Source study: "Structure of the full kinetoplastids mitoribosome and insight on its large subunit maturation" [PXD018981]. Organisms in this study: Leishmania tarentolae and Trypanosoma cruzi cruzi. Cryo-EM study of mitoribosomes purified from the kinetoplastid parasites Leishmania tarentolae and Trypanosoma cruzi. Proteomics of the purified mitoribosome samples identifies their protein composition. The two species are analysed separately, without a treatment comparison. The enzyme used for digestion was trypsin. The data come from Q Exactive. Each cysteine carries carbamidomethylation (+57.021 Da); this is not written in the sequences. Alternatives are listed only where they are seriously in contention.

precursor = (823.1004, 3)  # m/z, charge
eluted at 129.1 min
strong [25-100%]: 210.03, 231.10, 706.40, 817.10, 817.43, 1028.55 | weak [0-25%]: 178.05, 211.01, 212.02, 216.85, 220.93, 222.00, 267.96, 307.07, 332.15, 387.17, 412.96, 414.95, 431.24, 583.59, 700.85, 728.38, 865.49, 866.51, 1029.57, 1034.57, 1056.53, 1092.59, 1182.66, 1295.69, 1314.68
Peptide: QRDWEVIEVPFRLAPAEQQR
Certainty: possible, 60%
Peak annotations: 431.24 y3+ | 706.40 y12++ | 728.38 y6+ | 817.10 precursor-H2O+++ | 817.43 precursor-NH3+++ | 1034.57 y17++ | 1056.53 b8+ | 1295.69 y11-NH3+